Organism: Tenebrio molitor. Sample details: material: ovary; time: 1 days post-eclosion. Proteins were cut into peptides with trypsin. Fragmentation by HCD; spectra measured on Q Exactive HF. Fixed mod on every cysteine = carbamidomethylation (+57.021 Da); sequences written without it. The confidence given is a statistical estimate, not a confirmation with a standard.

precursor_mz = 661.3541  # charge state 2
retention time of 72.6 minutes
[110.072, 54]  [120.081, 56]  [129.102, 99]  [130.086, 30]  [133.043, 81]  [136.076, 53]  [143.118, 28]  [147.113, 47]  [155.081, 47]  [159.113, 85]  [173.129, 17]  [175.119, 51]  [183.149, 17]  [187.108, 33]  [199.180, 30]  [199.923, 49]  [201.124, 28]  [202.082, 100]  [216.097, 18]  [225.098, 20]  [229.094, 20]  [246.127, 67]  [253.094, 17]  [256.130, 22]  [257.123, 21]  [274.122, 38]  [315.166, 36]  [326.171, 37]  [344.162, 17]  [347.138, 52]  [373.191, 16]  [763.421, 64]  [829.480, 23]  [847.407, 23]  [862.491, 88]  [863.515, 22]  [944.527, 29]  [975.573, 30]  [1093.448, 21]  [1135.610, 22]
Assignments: y1 +K 147.113 | y7 763.421 | y8 +V 862.491 | y9 +L 975.573 | y10 +C 1135.610 | b2 +SV 187.108 | b3 +C 347.138 | y1-H2O 129.102 | y1-NH3 130.086 | a2 159.113 | int VCL 373.191 | C(cam) immonium 133.043
Candidate sequences: {"SVCLVTDSTLVK": "90%"}
Modified residues: only the fixed ones | Molecular formula: C56H100N14O20S | Precursor error: -1.7 ppm | Share of listed intensity explained: 40% | Cleavages seen: 5 of 11 | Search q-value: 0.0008 | Organism: Tenebrio molitor | Order not fixed by the main ion series: S1-V2, T6-V11